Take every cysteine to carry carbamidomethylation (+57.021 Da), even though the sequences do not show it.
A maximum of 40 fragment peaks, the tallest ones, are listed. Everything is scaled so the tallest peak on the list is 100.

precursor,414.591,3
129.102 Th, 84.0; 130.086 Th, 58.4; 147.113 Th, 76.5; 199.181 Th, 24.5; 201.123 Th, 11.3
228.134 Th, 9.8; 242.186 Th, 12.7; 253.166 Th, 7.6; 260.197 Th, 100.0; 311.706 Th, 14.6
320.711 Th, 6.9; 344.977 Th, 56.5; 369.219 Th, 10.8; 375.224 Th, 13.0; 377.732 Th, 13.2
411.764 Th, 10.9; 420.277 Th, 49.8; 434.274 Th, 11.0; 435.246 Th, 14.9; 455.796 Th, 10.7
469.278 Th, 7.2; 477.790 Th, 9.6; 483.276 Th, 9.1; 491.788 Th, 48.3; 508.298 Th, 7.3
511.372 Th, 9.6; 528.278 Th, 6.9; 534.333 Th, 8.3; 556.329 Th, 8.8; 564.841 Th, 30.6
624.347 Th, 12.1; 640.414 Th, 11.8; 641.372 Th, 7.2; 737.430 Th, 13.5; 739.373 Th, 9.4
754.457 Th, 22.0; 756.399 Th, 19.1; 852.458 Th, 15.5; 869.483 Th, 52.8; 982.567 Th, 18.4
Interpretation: LLRKENLDLK
Confidence: 99%
Mods: none | Elemental formula: C55H100N16O16 | Calculated monoisotopic mass: 1240.7503 Da | Source protein: Phosphatidylinositol 3-kinase catalytic subunit type 3 (PIK3C3, Q8NEB9) | Precursor neutral mass: 1240.751 Da | Residues the ladder does not order: R3-K4
Annotation:
129.102 → y1-H2O
130.086 → y1-NH3
147.113 → y1
199.181 → a2
228.134 → internal-NL
242.186 → y2-H2O
260.197 → y2
311.706 → b5-H2O 2+
320.711 → b5 2+
369.219 → b6-NH3 2+
375.224 → y3
377.732 → b6 2+
434.274 → b7 2+
483.276 → b8-NH3 2+
491.788 → b8 2+
508.298 → y8 2+
511.372 → b4
556.329 → y9-NH3 2+
564.841 → y9 2+
640.414 → b5
737.430 → b6-NH3
754.457 → b6
982.567 → b8

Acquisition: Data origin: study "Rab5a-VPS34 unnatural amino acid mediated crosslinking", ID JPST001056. This sample is of Homo sapiens origin. Proteins were subjected to digestion with trypsin. Spectra from Orbitrap Fusion Lumos.